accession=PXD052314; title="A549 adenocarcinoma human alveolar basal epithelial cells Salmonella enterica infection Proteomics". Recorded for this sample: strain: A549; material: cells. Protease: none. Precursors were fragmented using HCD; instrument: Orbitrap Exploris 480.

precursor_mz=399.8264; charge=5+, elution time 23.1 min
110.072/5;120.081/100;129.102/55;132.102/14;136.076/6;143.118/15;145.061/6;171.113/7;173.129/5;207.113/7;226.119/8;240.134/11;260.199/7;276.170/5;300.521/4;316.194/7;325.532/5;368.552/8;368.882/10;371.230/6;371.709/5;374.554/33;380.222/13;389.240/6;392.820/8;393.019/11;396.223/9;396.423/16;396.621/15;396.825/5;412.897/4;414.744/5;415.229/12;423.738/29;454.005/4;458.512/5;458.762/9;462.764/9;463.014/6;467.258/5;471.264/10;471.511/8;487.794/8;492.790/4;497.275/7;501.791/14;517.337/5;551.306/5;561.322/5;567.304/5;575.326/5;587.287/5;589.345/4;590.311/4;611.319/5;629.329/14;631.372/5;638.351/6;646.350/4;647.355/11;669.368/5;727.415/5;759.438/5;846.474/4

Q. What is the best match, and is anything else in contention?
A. FKKGQKVGEFSGANKEKL
Match confidence: 99%
Alternative assignments: nothing close

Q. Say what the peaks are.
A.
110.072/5 ?;120.081/100 F immonium;129.102/55 ?;132.102/14 y_1;136.076/6 ?;143.118/15 ?;145.061/6 int. SG;171.113/7 ?;173.129/5 ?;207.113/7 ?;226.119/8 ?;240.134/11 ?;260.199/7 y_2;276.170/5 b_2;300.521/4 ?;316.194/7 y_5(2+);325.532/5 ?;368.552/8 ?;368.882/10 ?;371.230/6 y_3-18;371.709/5 y_7-17(2+);374.554/33 ?;380.222/13 y_7(2+);389.240/6 y_3;392.820/8 ?;393.019/11 ?;396.223/9 precursor-18(5+);396.423/16 precursor-17(5+);396.621/15 precursor-17(5+) isotope;396.825/5 precursor-17(5+) 2nd isotope;412.897/4 b_11(3+);414.744/5 ?;415.229/12 y_8-17(2+);423.738/29 y_8(2+);454.005/4 ?;458.512/5 ?;458.762/9 ?;462.764/9 ?;463.014/6 ?;467.258/5 ?;471.264/10 ?;471.511/8 ?;487.794/8 ?;492.790/4 b_9-18(2+);497.275/7 y_9(2+);501.791/14 b_9(2+);517.337/5 y_4;551.306/5 ?;561.322/5 ?;567.304/5 ?;575.326/5 b_10(2+);587.287/5 ?;589.345/4 b_5;590.311/4 y_11(2+);611.319/5 ?;629.329/14 ?;631.372/5 y_5;638.351/6 b_12-18(2+);646.350/4 ?;647.355/11 b_12(2+);669.368/5 ?;727.415/5 ?;759.438/5 y_7;846.474/4 y_8

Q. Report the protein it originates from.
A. Thioredoxin (TXN, P10599, Homo sapiens), residues 80 to 97.

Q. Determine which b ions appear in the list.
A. b2, b5, b9, b10, b11 and b12.